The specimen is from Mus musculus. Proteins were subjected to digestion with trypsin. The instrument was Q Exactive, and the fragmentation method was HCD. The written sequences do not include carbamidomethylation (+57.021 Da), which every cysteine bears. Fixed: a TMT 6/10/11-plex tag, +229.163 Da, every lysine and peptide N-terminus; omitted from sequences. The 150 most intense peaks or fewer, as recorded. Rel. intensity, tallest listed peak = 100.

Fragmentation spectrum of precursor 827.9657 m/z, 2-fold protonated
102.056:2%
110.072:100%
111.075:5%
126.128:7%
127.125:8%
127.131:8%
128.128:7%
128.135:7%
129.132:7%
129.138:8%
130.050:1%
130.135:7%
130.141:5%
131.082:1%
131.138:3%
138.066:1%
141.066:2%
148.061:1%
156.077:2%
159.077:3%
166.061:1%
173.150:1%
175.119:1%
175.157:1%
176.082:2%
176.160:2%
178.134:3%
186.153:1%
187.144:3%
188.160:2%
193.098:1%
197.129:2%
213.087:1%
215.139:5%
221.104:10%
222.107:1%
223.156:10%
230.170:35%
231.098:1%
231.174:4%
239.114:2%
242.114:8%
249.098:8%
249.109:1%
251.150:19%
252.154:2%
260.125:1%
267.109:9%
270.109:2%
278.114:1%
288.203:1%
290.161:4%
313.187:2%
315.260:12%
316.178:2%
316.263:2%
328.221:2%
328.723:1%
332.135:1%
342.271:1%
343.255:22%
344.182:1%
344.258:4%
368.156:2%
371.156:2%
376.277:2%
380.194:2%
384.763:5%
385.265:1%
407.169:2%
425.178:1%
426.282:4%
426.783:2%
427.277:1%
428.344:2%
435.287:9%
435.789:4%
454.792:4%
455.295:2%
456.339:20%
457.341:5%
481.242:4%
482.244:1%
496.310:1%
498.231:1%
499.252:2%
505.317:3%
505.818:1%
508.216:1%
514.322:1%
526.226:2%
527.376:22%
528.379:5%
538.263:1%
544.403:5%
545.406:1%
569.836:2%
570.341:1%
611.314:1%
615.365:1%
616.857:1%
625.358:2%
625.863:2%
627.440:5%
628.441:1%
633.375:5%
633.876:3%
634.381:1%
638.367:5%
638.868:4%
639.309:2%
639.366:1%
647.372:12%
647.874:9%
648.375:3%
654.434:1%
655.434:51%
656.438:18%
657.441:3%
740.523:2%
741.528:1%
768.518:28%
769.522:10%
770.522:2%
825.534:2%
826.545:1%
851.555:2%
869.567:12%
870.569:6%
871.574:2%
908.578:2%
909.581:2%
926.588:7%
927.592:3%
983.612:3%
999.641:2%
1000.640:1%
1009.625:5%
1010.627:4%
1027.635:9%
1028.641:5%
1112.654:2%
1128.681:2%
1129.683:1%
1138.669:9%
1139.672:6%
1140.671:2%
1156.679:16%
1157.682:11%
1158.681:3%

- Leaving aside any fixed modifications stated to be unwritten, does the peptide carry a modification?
  No modification to report.

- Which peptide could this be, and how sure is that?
  ILAQITGTEHLTE
ID confidence: 99%
Next best: n/a

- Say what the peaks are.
    102.056 imm E
  110.072 imm H
  111.075 imm H 13C
  126.128 reporter ion
  127.125 reporter ion
  127.131 reporter ion
  128.128 reporter ion
  128.135 reporter ion
  129.132 reporter ion
  129.138 reporter ion
  130.050 y1-H2O+
  130.135 reporter ion
  130.141 reporter ion
  131.082 internal TG-CO
  131.138 reporter ion
  141.066 internal TG-H2O
  148.061 y1+
  159.077 internal TG
  187.144 internal IT-CO
  197.129 internal IT-H2O
  215.139 internal IT
  223.156 internal HL-CO
  230.170 cleaved tag
  231.098 y2-H2O+
  231.174 cleaved tag 13C
  239.114 internal EH-CO
  242.114 internal TGT-H2O
  249.098 internal EH-H2O
  249.109 y2+
  251.150 internal HL
  252.154 internal HL 13C
  260.125 internal TGT
  267.109 internal EH
  313.187 internal LAQ
  315.260 a1+
  316.263 a1+ 13C
  343.255 b1+
  344.182 y3-H2O+
  344.258 b1+ 13C
  368.156 internal TEH
  380.194 internal EHL
  425.178 internal GTEH
  428.344 a2+
  456.339 b2+
  457.341 b2+ 13C
  481.242 y4-H2O+
  482.244 y4-H2O+ 13C
  499.252 y4+
  527.376 b3+
  528.379 b3+ 13C
  627.440 a4+
  628.441 a4+ 13C
  638.367 b10-H2O++
  638.868 b10-H2O++ 13C
  639.366 b10-H2O++ 13C2
  647.372 b10++
  647.874 b10++ 13C
  648.375 b10++ 13C2
  655.434 b4+
  656.438 b4+ 13C
  657.441 b4+ 13C2
  740.523 a5+
  741.528 a5+ 13C
  768.518 b5+
  769.522 b5+ 13C
  770.522 b5+ 13C2
  851.555 b6-H2O+
  869.567 b6+
  870.569 b6+ 13C
  871.574 b6+ 13C2
  908.578 b7-H2O+
  909.581 b7-H2O+ 13C
  926.588 b7+
  927.592 b7+ 13C
  999.641 a8+
  1000.640 a8+ 13C
  1009.625 b8-H2O+
  1010.627 b8-H2O+ 13C
  1027.635 b8+
  1028.641 b8+ 13C
  1128.681 a9+
  1129.683 a9+ 13C
  1138.669 b9-H2O+
  1139.672 b9-H2O+ 13C
  1140.671 b9-H2O+ 13C2
  1156.679 b9+
  1157.682 b9+ 13C
  1158.681 b9+ 13C2

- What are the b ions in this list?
  b1, b2, b3, b4, b5, b6, b7, b8, b9 and b10.

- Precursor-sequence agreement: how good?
  Calculated m/z: 827.9643; error: +1.7 ppm.

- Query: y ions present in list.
  y1, y2 and y4.